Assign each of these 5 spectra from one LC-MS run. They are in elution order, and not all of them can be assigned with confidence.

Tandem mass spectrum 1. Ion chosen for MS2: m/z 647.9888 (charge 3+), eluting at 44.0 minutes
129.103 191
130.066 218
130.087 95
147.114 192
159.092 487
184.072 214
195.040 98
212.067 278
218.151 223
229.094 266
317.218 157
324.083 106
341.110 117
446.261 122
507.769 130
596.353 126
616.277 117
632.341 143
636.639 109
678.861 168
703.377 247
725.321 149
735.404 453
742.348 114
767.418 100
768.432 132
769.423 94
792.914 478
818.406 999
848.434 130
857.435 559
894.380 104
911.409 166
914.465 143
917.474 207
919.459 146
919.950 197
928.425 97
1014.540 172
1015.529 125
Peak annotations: 147.114 (y(1) +K) | 218.151 (y(2) +A) | 317.218 (y(3) +V) | 446.261 (y(4) +E) | 632.341 (y(5) +W) | 703.377 (y(6) +A) | 818.406 (y(7) +D) | 917.474 (y(8) +V) | 1014.540 (y(9) +P) | 507.769 (y(9) 2+) | 914.465 (y(15) 2+) | 742.348 (b(6)) | 928.425 (b(7) +W) | 129.103 (y(1)-H2O) | 130.087 (y(1)-NH3) | 725.321 (b(6)-NH3) | 911.409 (b(7)-NH3) | 159.092 (imm. W)
Rank 1: NC[+57.0215]RPGR[+0.9840]WPVDAWEVAK
Match probability: 0.65
Other possibilities: N[+0.9840]C[+57.0215]RPGRWPVDAWEVAK, 0.30
The doubt is over which residue is modified.
Precursor neutral mass: 1940.945 Da

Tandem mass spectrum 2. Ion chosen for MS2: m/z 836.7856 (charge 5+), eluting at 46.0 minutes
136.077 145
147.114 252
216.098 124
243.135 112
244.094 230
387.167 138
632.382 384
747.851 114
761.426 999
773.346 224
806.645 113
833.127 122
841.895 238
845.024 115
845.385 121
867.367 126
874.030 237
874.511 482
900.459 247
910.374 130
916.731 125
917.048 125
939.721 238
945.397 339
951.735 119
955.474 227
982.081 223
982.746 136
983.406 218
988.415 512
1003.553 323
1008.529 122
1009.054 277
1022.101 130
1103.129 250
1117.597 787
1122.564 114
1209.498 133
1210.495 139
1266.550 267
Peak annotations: 147.114 (y(1) +K) | 632.382 (y(5)) | 761.426 (y(6) +E) | 874.511 (y(7) +I) | 1003.553 (y(8) +E) | 1117.597 (y(9) +N) | 1210.495 (b(20) 2+) | 845.024 (b(21) 3+ +L) | 874.030 (b(22) 3+ +S) | 917.048 (b(23) 3+ +E) | 216.098 (SQ internal) | 243.135 (EI internal) | 244.094 (DQ internal) | 136.077 (imm. Y)
Rank 1: [+42.0106]-AVHIPEEDQRDGC[+57.0215]EC[+57.0215]EMGTYLSESQVNEIEMQLLK
Match probability: 0.90
Calculated mass: 4178.8541 Da | Precursor mass error: +9.0 ppm | Share of listed intensity explained: 47% | Bond coverage: 10 of 34 | Precursor neutral mass: 4178.892 Da | Order not shown by the fragments: A1-Y20, S24-V26, M31-L34

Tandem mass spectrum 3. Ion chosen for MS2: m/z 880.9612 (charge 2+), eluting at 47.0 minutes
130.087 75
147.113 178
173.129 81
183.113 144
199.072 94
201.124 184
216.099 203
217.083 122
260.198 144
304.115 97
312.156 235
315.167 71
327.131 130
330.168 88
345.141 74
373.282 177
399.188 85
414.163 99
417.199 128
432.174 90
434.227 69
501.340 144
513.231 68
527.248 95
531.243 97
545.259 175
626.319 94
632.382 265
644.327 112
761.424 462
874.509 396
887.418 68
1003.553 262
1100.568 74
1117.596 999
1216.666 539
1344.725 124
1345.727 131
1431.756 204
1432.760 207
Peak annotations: 147.113 (y(1) +K) | 260.198 (y(2) +L) | 373.282 (y(3) +L) | 501.340 (y(4) +Q) | 632.382 (y(5) +M) | 761.424 (y(6) +E) | 874.509 (y(7) +I) | 1003.553 (y(8) +E) | 1117.596 (y(9) +N) | 1216.666 (y(10) +V) | 1344.725 (y(11) +Q) | 1431.756 (y(12) +S) | 201.124 (b(2) +LS) | 330.168 (b(3) +E) | 417.199 (b(4) +S) | 545.259 (b(5) +Q) | 644.327 (b(6) +V) | 887.418 (b(8) +NE) | 130.087 (y(1)-NH3) | 1100.568 (y(9)-NH3) | 183.113 (b(2)-H2O) | 312.156 (b(3)-H2O) | 399.188 (b(4)-H2O) | 527.248 (b(5)-H2O) | 626.319 (b(6)-H2O) | 173.129 (a(2)) | 199.072 (SE-H2O internal) | 216.099 (SQ internal) | 217.083 (SE internal) | 304.115 (SES internal) | 315.167 (SQV internal) | 327.131 (ESQ-H2O internal) | 345.141 (ESQ internal) | 432.174 (SESQ internal) | 1345.727 (y(11) isotope) | 1432.760 (y(12) isotope)
Rank 1: LSESQVNEIEMQLLK
Match probability: 0.99
Calculated mass: 1759.9026 Da | Precursor mass error: +3.0 ppm | Share of listed intensity explained: 95% | Bond coverage: 13 of 14 | Precursor neutral mass: 1759.908 Da | Order not shown by the fragments: L1-S2

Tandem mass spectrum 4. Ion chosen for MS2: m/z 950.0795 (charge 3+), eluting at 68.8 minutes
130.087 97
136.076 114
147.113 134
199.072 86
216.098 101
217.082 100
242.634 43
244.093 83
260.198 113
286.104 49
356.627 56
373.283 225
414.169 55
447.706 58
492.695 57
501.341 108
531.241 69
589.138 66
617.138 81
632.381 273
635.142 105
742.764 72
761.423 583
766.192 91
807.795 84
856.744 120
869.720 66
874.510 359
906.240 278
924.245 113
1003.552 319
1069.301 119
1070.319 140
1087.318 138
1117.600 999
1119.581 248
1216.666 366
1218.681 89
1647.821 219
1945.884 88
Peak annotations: 147.113 (y(1) +K) | 260.198 (y(2) +L) | 373.283 (y(3) +L) | 501.341 (y(4) +Q) | 632.381 (y(5) +M) | 761.423 (y(6) +E) | 874.510 (y(7) +I) | 1003.552 (y(8) +E) | 1117.600 (y(9) +N) | 1216.666 (y(10) +V) | 1647.821 (y(14)) | 130.087 (y(1)-NH3) | 199.072 (SE-H2O internal) | 216.098 (SQ internal) | 217.082 (SE internal) | 244.093 (NE internal) | 136.076 (imm. Y)
Rank 1: GC[+57.0215]EC[+57.0215]EMGTYLSESQVNEIEMQLLK
Match probability: 0.90
Calculated mass: 2847.2435 Da | Precursor mass error: -9.4 ppm | Share of listed intensity explained: 65% | Bond coverage: 11 of 23 | Precursor neutral mass: 2847.217 Da | Order not shown by the fragments: G1-L10, S11-Q14

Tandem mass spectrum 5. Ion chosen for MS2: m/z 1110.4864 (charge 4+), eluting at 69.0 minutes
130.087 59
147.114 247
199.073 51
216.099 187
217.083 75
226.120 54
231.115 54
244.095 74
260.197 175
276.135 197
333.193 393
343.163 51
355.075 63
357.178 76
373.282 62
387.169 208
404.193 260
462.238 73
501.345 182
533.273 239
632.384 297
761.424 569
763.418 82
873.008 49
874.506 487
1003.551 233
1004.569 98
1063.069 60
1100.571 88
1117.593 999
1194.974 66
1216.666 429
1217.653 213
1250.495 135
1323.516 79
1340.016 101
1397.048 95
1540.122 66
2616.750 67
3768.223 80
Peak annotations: 147.114 (y(1) +K) | 260.197 (y(2) +L) | 373.282 (y(3) +L) | 501.345 (y(4) +Q) | 632.384 (y(5) +M) | 761.424 (y(6) +E) | 874.506 (y(7) +I) | 1003.551 (y(8) +E) | 1117.593 (y(9) +N) | 1216.666 (y(10) +V) | 1340.016 (b(22) 2+) | 130.087 (y(1)-NH3) | 1100.571 (y(9)-NH3) | 199.073 (SE-H2O internal) | 216.099 (SQ internal) | 217.083 (SE internal) | 244.095 (DQ internal) | 343.163 (VNE internal) | 357.178 (NEI internal)
Rank 1: DWAVHIPEEDQRDGC[+57.0215]EC[+57.0215]EMGTYLSESQVNEIEMQLLK
Match probability: 0.90
Calculated mass: 4437.9498 Da | Precursor mass error: -7.5 ppm | Share of listed intensity explained: 63% | Bond coverage: 11 of 36 | Precursor neutral mass: 4437.916 Da | Order not shown by the fragments: D1-Y22, L23-Q27

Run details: The sample is from Homo sapiens. The technique used to fragment the peptides was HCD.